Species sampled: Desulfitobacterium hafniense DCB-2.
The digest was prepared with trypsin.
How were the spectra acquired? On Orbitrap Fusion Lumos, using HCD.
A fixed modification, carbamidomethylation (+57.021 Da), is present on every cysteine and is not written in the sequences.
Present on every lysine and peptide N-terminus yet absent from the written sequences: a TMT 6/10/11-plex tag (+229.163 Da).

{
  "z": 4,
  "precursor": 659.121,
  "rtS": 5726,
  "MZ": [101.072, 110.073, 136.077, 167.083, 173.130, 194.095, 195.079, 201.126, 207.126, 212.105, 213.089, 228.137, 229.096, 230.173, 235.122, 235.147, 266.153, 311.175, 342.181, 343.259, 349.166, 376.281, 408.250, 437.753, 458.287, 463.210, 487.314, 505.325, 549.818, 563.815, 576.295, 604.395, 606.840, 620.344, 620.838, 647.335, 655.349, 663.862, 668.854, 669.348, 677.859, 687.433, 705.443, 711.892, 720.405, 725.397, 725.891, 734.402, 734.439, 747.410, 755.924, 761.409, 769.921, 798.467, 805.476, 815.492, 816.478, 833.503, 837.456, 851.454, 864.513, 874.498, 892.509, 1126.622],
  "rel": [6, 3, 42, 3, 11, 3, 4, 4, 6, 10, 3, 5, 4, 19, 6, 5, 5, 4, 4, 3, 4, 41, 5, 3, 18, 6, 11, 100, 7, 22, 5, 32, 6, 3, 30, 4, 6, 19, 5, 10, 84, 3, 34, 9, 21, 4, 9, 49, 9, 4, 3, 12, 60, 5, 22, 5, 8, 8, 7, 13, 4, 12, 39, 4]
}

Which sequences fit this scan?
LDYLASPHNNLAYVQTVEK
Estimated probability: 99%
Not ruled out: n/a

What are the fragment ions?
y2 (505.325), b10(2+) (677.859), b12(2+) (769.921), b11(2+) (734.402), imm Y (136.077), y1 (376.281), b6 (892.509), y4 (705.443), y3 (604.395), b9(2+) (620.838), b5 (805.476), b8(2+) (563.815), intact tag (230.173), b2 (458.287), b13(2+) (851.454), b6-H2O (874.498), b12-NH3(2+) (761.409), y2-H2O (487.314), internal TV-CO (173.130), b10-NH3(2+) (669.348), b4 (734.439), b11-NH3(2+) (725.891), y5-NH3 (816.478), y5 (833.503), internal PH-CO (207.126), internal PH (235.122), imm Q (101.072), internal PHNN (463.210), internal NL (228.137), y5-H2O (815.492), b10-H2O(2+) (668.854), internal PHNNL (576.295), y5-H2O(2+) (408.250), internal PHNNLA (647.335), b8 (1126.622), internal TV (201.126), internal PHN (349.166), internal NN (229.096), internal NNL (342.181), b11-H2O(2+) (725.397), a6 (864.513), imm H (110.073), b1 (343.259), y4-H2O (687.433)